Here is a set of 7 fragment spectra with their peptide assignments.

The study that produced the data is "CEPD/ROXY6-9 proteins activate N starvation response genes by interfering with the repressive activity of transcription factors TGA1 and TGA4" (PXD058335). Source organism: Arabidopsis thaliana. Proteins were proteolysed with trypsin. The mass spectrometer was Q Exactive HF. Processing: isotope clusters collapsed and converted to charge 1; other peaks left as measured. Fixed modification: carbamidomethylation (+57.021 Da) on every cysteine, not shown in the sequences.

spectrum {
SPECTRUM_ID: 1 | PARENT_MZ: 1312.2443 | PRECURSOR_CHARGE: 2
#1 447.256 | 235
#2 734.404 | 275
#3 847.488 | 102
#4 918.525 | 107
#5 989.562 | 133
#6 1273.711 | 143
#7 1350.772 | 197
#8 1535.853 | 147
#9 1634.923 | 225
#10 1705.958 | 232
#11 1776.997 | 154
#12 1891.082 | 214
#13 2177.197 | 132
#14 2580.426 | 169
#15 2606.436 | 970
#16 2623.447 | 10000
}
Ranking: {"RPVVNLGGETLTIGQVAAISTVGGSVK": "90%"}
Cleavages seen: 7 of 26; Measured neutral mass: 2622.474 Da
Annotation: 447.256 is y5, 734.404 is y8, 847.488 is y9, 918.525 is y10, 989.562 is y11, 1273.711 is y14, 1350.772 is b13, 1535.853 is b15, 1634.923 is b16, 1705.958 is b17, 1776.997 is b18

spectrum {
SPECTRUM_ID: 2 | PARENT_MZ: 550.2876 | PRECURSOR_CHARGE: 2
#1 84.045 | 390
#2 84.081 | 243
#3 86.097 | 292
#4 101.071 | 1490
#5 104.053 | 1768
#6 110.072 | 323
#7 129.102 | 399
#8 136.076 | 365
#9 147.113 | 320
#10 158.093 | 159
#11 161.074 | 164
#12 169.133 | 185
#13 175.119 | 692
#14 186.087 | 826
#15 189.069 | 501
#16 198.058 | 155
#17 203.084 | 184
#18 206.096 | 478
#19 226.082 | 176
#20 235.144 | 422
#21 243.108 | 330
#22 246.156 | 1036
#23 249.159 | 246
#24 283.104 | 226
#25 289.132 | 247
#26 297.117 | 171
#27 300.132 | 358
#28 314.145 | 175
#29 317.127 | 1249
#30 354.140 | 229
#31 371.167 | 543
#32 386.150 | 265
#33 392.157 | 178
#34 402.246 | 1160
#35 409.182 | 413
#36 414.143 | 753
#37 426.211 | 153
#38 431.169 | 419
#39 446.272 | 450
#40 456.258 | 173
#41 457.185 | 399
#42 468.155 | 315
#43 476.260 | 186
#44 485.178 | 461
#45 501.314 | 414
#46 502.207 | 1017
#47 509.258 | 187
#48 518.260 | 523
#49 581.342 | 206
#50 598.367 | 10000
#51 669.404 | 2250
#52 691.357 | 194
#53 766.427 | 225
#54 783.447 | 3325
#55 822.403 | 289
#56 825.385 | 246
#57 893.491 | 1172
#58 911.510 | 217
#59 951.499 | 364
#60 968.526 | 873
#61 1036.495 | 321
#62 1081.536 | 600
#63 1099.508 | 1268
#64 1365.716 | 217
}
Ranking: {"MGQNAPVGVAR": "99%"}
Cleavages seen: 9 of 10; Measured neutral mass: 1098.561 Da
Annotation: 175.119 is y1, 246.156 is y2, 402.246 is y4, 501.314 is y5, 598.367 is y6, 669.404 is y7, 783.447 is y8, 911.510 is y9, 456.258 is y9++, 968.526 is y10, 189.069 is b2, 317.127 is b3, 431.169 is b4, 502.207 is b5, 158.093 is y1-NH3, 581.342 is y6-NH3, 766.427 is y8-NH3, 951.499 is y10-NH3, 414.143 is b4-NH3, 485.178 is b5-NH3, 161.074 is a2, 289.132 is a3, 186.087 is int(GQ), 243.108 is int(QN), 300.132 is int(GQN), 314.145 is int(QNA), 371.167 is int(GQNA), 84.045 is imm(Q-NH3), 101.071 is imm(Q), 104.053 is imm(M)

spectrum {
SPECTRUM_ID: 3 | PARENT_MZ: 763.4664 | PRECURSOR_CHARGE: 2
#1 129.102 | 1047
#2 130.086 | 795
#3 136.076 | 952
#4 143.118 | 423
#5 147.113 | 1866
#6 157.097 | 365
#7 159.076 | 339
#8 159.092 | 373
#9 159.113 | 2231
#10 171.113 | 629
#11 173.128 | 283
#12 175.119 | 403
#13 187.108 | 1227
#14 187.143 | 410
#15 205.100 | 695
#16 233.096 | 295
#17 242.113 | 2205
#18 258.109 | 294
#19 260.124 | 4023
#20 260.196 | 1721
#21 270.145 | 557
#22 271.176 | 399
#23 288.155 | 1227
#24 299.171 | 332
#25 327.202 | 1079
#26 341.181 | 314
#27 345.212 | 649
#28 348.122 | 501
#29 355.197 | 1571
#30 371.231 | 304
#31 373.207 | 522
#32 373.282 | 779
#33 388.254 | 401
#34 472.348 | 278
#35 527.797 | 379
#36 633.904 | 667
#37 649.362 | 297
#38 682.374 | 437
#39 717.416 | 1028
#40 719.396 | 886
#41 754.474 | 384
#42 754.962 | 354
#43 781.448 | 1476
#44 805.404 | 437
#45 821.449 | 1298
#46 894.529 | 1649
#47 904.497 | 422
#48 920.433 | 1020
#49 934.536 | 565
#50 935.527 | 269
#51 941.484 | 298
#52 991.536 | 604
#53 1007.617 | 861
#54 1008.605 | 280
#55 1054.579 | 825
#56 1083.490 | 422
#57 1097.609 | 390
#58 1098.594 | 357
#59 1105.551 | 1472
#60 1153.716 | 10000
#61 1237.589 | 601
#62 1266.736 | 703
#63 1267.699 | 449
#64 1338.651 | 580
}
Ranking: {"TGTIPDKDILVLIK": "99%"}
Cleavages seen: 8 of 13; Taxon: Arabidopsis thaliana; Measured neutral mass: 1524.918 Da
Annotation: 147.113 is y1, 260.196 is y2, 373.282 is y3, 472.348 is y4, 1153.716 is y10, 633.904 is y11++, 159.076 is b2, 260.124 is b3, 373.207 is b4, 941.484 is b9, 1054.579 is b10, 527.797 is b10++, 1266.736 is b12, 129.102 is y1-H2O, 130.086 is y1-NH3, 242.113 is b3-H2O, 355.197 is b4-H2O, 345.212 is a4, 341.181 is int(PDK), 682.374 is int(PDKDIL)

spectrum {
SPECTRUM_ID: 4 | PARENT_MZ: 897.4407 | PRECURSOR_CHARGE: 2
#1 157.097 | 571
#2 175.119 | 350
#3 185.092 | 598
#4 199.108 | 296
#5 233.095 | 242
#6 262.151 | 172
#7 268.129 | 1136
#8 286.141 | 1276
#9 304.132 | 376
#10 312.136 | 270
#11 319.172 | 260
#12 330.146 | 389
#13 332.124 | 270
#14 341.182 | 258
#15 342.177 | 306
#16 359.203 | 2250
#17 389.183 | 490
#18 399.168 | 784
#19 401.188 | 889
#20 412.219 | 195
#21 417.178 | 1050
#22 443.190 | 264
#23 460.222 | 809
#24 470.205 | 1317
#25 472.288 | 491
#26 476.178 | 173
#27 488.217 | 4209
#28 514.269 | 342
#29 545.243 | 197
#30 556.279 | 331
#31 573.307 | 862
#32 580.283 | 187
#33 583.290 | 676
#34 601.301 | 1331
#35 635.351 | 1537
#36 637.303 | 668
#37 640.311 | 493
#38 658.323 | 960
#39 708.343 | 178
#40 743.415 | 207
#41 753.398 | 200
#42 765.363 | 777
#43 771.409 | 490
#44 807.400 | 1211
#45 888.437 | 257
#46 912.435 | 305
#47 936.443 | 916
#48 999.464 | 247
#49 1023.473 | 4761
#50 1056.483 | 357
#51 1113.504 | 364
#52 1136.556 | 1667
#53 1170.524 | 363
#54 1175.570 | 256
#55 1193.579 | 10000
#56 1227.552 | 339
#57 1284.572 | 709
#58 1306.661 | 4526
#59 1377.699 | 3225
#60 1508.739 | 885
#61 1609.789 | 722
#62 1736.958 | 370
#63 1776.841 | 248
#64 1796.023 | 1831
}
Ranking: {"SPTMAIGISEGDYLPSR": "99%"}
Cleavages seen: 14 of 16; Measured neutral mass: 1792.867 Da
Annotation: 175.119 is y1, 262.151 is y2, 359.203 is y3, 472.288 is y4, 635.351 is y5, 807.400 is y7, 936.443 is y8, 1023.473 is y9, 1136.556 is y10, 1193.579 is y11, 1306.661 is y12, 1377.699 is y13, 1508.739 is y14, 1609.789 is y15, 185.092 is b2, 286.141 is b3, 417.178 is b4, 488.217 is b5, 601.301 is b6, 658.323 is b7, 771.409 is b8, 342.177 is y3-NH3, 1175.570 is y11-H2O, 268.129 is b3-H2O, 399.168 is b4-H2O, 470.205 is b5-H2O, 583.290 is b6-H2O, 640.311 is b7-H2O, 753.398 is b8-H2O, 157.097 is a2, 389.183 is a4, 460.222 is a5, 573.307 is a6, 743.415 is a8, 888.437 is prec-H2O++, 199.108 is int(PT), 233.095 is int(TM), 304.132 is int(TMA), 312.136 is int(PTM-H2O), 330.146 is int(PTM), 401.188 is int(PTMA), 514.269 is int(PTMAI)

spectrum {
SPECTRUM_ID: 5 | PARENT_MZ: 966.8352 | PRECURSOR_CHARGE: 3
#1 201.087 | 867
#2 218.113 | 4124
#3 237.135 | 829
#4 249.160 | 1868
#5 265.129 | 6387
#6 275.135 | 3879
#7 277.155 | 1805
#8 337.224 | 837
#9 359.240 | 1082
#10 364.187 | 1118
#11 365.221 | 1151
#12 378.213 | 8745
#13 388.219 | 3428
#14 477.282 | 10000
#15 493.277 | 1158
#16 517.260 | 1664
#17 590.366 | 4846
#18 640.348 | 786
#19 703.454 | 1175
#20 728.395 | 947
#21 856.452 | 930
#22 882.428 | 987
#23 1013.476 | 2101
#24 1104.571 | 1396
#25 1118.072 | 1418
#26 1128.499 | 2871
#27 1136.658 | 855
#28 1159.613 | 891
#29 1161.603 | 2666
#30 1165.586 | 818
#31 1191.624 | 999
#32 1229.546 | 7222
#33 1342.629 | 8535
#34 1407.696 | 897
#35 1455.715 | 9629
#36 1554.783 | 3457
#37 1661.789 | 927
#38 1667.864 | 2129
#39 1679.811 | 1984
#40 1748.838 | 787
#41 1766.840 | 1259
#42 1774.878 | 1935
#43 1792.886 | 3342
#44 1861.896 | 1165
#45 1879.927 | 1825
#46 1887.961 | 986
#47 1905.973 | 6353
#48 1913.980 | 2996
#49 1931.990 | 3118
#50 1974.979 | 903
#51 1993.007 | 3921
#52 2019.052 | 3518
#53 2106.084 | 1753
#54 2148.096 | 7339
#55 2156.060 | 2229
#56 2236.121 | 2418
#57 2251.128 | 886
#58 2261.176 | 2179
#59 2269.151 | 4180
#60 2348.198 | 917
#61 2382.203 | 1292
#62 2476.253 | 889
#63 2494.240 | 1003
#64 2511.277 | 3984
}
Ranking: {"YISPGPIQFTGPGSDSLSHTLLLELGAQ": "90%"}
Cleavages seen: 12 of 27; Measured neutral mass: 2897.484 Da
Annotation: 218.113 is y2, 275.135 is y3, 388.219 is y4, 517.260 is y5, 277.155 is b2, 364.187 is b3, 728.395 is b7, 856.452 is b8, 1104.571 is b10, 1161.603 is b11, 2156.060 is b21, 2269.151 is b22, 1191.624 is b23++, 2511.277 is b24, 201.087 is y2-NH3, 1013.476 is b20-NH3++, 2251.128 is b22-H2O, 2494.240 is b24-NH3, 249.160 is a2, 365.221 is int(PGPI), 493.277 is int(PGPIQ), 640.348 is int(PGPIQF)

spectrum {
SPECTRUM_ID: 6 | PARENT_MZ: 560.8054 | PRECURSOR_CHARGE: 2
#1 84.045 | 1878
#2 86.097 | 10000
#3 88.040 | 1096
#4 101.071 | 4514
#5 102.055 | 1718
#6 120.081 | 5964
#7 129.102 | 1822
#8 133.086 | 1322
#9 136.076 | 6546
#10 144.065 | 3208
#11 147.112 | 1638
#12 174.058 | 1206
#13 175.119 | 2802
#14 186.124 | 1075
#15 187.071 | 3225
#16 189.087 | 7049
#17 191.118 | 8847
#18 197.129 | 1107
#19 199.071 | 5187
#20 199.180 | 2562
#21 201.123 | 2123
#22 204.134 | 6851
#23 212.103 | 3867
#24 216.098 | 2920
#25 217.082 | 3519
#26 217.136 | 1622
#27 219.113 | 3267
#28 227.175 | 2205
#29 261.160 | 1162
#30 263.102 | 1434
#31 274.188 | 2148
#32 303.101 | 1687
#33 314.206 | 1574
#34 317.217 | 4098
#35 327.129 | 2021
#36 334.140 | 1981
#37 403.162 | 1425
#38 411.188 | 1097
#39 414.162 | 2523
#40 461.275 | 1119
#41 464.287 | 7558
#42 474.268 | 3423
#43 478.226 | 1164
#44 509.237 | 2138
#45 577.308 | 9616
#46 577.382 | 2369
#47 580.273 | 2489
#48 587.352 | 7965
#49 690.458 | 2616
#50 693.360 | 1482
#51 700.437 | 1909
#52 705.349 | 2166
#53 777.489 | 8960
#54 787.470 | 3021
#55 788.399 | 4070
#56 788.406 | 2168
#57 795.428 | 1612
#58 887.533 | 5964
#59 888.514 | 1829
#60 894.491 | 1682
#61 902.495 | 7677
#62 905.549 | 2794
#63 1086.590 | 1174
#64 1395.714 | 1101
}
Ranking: {"AFDSILAEVR": "99%"}
Cleavages seen: 7 of 9; Measured neutral mass: 1119.596 Da
Annotation: 175.119 is y1, 274.188 is y2, 474.268 is y4, 587.352 is y5, 700.437 is y6, 787.470 is y7, 902.495 is y8, 219.113 is b2, 334.140 is b3, 403.162 is b4-H2O, 191.118 is a2, 314.206 is int(SIL), 84.045 is imm(E-H2O), 86.097 is imm(L/I), 88.040 is imm(D), 102.055 is imm(E), 120.081 is imm(F)

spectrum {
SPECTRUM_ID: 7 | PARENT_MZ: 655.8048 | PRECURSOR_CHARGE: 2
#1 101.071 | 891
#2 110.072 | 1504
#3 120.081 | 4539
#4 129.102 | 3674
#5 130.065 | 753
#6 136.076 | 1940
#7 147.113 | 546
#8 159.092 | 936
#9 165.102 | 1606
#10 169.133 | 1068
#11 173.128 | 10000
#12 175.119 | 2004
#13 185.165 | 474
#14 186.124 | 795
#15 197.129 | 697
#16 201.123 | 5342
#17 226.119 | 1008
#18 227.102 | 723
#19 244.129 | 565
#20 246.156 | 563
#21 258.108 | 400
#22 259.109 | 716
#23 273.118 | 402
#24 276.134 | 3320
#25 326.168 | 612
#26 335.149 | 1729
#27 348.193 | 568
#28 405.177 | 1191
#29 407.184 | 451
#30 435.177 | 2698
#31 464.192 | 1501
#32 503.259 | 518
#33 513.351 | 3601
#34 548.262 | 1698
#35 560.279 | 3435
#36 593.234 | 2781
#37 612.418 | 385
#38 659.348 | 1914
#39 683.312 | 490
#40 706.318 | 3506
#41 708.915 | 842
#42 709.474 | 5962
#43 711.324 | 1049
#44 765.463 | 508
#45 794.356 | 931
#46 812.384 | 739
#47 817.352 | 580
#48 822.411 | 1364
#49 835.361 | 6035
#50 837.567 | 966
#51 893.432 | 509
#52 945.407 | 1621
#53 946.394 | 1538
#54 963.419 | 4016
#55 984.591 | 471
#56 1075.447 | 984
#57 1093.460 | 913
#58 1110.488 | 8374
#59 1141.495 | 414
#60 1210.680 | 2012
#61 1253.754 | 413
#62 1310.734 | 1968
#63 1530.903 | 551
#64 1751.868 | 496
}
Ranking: {"TVFQELEECR": "99%"}
Cleavages seen: 8 of 9; Measured neutral mass: 1309.595 Da
Annotation: 175.119 is y1, 335.149 is y2, 464.192 is y3, 593.234 is y4, 706.318 is y5, 835.361 is y6, 963.419 is y7, 1110.488 is y8, 201.123 is b2, 348.193 is b3, 817.352 is y6-H2O, 945.407 is y7-H2O, 946.394 is y7-NH3, 1093.460 is y8-NH3, 173.128 is a2, 258.108 is int(QE), 276.134 is int(FQ), 405.177 is int(FQE), 101.071 is imm(Q), 120.081 is imm(F)